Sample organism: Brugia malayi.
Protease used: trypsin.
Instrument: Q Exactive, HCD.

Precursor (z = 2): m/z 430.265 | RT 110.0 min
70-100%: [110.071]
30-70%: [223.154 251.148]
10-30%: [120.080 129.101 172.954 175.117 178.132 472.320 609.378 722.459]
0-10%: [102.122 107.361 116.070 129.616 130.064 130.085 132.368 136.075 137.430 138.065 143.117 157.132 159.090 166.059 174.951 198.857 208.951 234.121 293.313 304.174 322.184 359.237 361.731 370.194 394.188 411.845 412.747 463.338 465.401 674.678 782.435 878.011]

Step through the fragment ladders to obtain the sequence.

Precursor neutral mass is 858.515 Da (m/z 430.265, charge state 2+).

y series | from C-terminus | start H2O + H+ (19.018):
y1 175.117: +156.099 = R
y3 359.237: +184.120 = maybe A + L/I; order not shown
y4 472.320: +113.083 = L/I
y5 609.378: +137.058 = H
y6 722.459: +113.081 = L/I
Going from the last y ion to the whole peptide (MH+): 137.06 = H

Result: HLHL[184.120 Da]R, incomplete where a mass is shown. L stands for leucine or isoleucine, which have the same mass.

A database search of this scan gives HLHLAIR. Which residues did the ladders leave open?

- AI: calculated 184.121, observed 184.120
The peptide's calculated mass is 858.519 Da.

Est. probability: 95%
Assigned peaks:
- 110.071: Imm-H
- 251.148: b2
- 223.154: a2
- 609.378: y5
- 175.117: y1
- 722.459: y6
- 472.320: y4
- 370.194: b3-H2O
- 359.237: y3
- 361.731: y6^2
- 322.184: HLA internal